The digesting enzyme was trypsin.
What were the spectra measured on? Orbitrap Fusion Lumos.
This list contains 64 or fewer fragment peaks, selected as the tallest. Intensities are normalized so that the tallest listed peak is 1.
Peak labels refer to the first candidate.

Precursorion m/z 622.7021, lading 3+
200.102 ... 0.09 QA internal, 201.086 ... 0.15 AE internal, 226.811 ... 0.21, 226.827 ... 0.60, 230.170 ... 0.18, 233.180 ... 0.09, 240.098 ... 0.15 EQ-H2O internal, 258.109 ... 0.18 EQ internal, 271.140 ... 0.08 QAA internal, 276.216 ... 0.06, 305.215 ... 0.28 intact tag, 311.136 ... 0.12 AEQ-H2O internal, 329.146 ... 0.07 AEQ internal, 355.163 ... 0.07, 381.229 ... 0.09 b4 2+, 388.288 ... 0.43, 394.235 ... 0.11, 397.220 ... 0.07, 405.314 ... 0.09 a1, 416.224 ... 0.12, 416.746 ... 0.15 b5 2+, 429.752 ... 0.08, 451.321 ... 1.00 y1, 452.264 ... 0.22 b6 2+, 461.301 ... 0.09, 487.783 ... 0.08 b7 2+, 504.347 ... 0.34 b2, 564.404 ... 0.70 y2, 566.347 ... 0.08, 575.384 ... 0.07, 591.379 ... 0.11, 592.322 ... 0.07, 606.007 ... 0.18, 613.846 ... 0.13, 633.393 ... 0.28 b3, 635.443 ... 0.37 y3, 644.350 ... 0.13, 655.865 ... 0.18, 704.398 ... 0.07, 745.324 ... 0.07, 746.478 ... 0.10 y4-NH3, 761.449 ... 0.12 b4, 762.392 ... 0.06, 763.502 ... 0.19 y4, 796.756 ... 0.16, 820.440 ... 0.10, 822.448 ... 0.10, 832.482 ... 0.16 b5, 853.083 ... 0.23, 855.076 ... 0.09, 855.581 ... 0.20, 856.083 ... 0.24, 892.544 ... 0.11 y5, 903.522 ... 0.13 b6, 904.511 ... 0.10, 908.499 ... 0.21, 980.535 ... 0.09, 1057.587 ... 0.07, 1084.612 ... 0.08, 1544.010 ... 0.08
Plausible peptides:
  K[+304.2071]AEQAAAEQALK[+304.2071] (98%)
Precursor mass error: -1.2 ppm
Explained intensity: 51%
Bonds covered: 10 of 11
Observed mass: 1865.084 Da
Order not shown by the fragments: K1-A2